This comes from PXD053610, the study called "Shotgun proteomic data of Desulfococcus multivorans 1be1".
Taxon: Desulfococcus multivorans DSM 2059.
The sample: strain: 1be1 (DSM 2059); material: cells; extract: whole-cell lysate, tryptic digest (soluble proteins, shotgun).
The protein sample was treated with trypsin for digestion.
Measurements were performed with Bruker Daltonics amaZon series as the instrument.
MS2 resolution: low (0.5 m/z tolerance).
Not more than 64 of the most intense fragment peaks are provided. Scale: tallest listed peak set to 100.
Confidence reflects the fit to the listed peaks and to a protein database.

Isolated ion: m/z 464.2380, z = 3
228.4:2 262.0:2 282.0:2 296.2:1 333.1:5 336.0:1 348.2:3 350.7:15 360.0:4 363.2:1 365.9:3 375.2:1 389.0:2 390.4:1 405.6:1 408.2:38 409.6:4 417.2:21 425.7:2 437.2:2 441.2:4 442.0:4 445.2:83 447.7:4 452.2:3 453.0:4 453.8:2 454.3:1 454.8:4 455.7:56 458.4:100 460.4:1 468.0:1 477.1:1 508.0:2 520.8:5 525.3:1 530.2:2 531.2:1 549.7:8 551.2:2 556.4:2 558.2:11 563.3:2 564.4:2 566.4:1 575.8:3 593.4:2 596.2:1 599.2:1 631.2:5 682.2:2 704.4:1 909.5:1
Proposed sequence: EYGIIDHVMASR (confident, 99%)
Elemental formula: C60H95N17O19S
Explained intensity: 62%
From protein: ATP-dependent Clp protease proteolytic subunit (clpP, S7TFZ6)
Residues: 182-193
Neutral mass: 1389.692 Da
Matched peaks:
228.4 2 unassigned
262.0 2 unassigned
282.0 2 unassigned
296.2 1 unassigned
333.1 5 y3
336.0 1 unassigned
348.2 3 unassigned
350.7 15 y6++
360.0 4 unassigned
363.2 1 unassigned
365.9 3 unassigned
375.2 1 unassigned
389.0 2 unassigned
390.4 1 unassigned
405.6 1 unassigned
408.2 38 y7++
409.6 4 unassigned
417.2 21 unassigned
425.7 2 unassigned
437.2 2 unassigned
441.2 4 unassigned
442.0 4 unassigned
445.2 83 b4-H2O
447.7 4 unassigned
452.2 3 unassigned
453.0 4 unassigned
453.8 2 unassigned
454.3 1 unassigned
454.8 4 unassigned
455.7 56 unassigned
458.4 100 prec-H2O+++
460.4 1 unassigned
468.0 1 unassigned
477.1 1 unassigned
508.0 2 unassigned
520.8 5 b9-H2O++
525.3 1 unassigned
530.2 2 unassigned
531.2 1 unassigned
549.7 8 y10++
551.2 2 unassigned
556.4 2 unassigned
558.2 11 b5-H2O
563.3 2 unassigned
564.4 2 unassigned
566.4 1 unassigned
575.8 3 unassigned
593.4 2 unassigned
596.2 1 unassigned
599.2 1 unassigned
631.2 5 y11++
682.2 2 unassigned
704.4 1 unassigned
909.5 1 unassigned